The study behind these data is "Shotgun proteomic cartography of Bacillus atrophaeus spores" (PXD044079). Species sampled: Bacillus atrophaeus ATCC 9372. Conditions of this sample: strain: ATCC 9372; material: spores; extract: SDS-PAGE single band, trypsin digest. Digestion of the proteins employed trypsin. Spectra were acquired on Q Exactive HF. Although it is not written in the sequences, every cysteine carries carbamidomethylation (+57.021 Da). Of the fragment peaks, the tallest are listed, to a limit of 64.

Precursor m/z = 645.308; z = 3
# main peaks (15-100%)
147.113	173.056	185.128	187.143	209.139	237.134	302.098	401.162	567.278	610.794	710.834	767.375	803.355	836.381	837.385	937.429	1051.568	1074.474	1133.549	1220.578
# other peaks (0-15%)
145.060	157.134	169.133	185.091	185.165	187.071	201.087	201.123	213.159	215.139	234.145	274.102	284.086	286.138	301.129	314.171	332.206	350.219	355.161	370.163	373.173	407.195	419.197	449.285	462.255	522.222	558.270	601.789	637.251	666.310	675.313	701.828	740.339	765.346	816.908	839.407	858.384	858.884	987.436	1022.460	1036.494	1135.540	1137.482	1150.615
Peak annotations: {"y1": 147.113, "y3": 407.195, "y4": 522.222, "y5": 637.251, "y6": 765.346, "y7": 836.381, "y8": 937.429, "y9": 1036.494, "y10": 1133.549, "y10^2": 567.278, "y11": 1220.578, "y11^2": 610.794, "y12^2": 675.313, "y13^2": 710.834, "y14^2": 767.375, "y15^2": 816.908, "b2": 173.056, "b3": 302.098, "b4": 401.162, "y10-H2O^2": 558.270, "y11-H2O^2": 601.789, "y12-H2O^2": 666.310, "y13-H2O^2": 701.828, "b3-H2O": 284.086, "a2": 145.060, "a3": 274.102, "a4": 373.173, "int. LA-CO": 157.134, "int. SP": 185.091, "int. LA": 185.128, "int. VL-CO": 185.165, "int. GE": 187.071, "int. AE": 201.087, "int. VT": 201.123, "int. VL": 213.159, "int. GEV": 286.138, "int. LAE": 314.171}
Suggested sequence: DGEVLAESPVTAKDDMEK (confidence 0.99)
Modifications: none; Elemental formula: C80H132N20O33S; Share of listed intensity explained: 67%; Bond coverage: 15 of 17
Apparently also in the isolation window: HVLVVYDDLSK [z=2] - y2 234.145, b2 237.134, b3 350.219, b4 449.285, y4 462.255, y7 839.407, y9 1051.568